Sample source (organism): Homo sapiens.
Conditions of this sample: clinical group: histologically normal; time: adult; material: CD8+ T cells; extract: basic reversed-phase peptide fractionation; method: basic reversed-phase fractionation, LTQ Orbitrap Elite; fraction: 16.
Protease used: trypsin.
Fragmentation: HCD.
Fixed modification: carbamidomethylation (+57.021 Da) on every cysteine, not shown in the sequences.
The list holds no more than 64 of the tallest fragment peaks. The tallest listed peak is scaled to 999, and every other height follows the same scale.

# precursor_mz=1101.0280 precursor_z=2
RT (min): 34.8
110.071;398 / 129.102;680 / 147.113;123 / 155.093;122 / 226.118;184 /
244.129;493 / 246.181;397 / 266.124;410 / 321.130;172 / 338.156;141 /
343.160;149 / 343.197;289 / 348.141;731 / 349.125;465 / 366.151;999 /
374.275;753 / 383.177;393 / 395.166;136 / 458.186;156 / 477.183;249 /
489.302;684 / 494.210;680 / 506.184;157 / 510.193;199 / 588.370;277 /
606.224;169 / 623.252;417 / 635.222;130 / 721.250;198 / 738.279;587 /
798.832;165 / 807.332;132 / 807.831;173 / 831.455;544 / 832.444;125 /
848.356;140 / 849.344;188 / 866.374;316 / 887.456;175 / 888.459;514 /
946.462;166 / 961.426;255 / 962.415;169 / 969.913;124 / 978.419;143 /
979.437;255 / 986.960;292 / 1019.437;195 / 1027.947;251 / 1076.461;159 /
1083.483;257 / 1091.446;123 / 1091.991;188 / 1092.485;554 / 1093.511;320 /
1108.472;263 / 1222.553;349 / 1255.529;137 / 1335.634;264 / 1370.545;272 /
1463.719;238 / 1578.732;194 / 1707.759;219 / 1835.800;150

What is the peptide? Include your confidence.
NNHQEDKIEFDNEVDKVK
Confidence: 0.99

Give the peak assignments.
110.071: imm. H, 129.102: y1-H2O, 147.113: y1, 244.129: internal DK, 246.181: y2, 266.124: internal HQ, 338.156: a3, 343.160: internal NEV, 343.197: internal VDK, 348.141: b3-H2O, 349.125: b3-NH3, 366.151: b3, 374.275: y3, 395.166: internal HQE, 458.186: internal DNEV, 477.183: b4-NH3, 489.302: y4, 494.210: b4, 506.184: internal EFDN, 510.193: internal HQED, 588.370: y5, 606.224: b5-NH3, 623.252: b5, 721.250: b6-NH3, 738.279: b6, 798.832: b13-NH3++, 831.455: y7, 848.356: b7-H2O, 849.344: b7-NH3, 866.374: b7

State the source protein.
Receptor-type tyrosine-protein phosphatase C (PTPRC, P08575), residues 1239 to 1256.